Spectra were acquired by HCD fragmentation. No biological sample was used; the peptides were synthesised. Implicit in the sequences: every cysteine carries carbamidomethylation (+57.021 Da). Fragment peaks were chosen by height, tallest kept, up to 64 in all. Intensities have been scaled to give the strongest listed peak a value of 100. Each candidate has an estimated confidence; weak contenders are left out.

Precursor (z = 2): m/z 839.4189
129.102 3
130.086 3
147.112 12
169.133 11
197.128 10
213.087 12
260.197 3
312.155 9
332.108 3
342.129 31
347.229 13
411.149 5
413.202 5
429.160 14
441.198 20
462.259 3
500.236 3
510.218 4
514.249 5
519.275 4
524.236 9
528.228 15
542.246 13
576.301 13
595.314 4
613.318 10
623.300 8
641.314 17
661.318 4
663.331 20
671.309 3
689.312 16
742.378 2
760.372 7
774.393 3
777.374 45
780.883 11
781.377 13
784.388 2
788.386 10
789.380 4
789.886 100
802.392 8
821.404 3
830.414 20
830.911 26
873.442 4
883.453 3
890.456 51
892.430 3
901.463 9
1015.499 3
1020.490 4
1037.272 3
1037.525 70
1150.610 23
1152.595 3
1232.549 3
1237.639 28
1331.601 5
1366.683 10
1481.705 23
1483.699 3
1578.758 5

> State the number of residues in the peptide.
The peptide is 16 residues long.

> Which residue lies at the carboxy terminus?
K, lysine.

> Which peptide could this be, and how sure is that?
VPDESLFLNSGGDSLK - 0.99

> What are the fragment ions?
789.89 y15++, 1037.53 y10, 890.46 y9, 777.37 y8, 342.13 int PDE, 1237.64 y12, 830.91 prec-NH3++, 1150.61 y11, 1481.71 y14, 830.41 prec-H2O++, 663.33 y7, 441.20 b4, 641.31 b6, 689.31 int PDESLF, 528.23 b5, 429.16 int PDES, 347.23 y3, 781.38 y15-NH3++, 542.25 int PDESL, 576.30 y6, 213.09 int PD, 147.11 y1, 169.13 a2, 780.88 y15-H2O++, 197.13 b2, 788.39 b7, 1366.68 y13, 613.32 a6, 901.46 b8, 312.16 b3, 623.30 b6-H2O, 413.20 a4, 1331.60 b13, 1578.76 y15, 873.44 y9-NH3, 510.22 b5-H2O, 1020.49 y10-NH3, 519.28 y5, 129.10 y1-H2O, 260.20 y2, 883.45 b8-H2O, 332.11 int DES, 462.26 y4, 130.09 y1-NH3, 500.24 a5, 1015.50 b9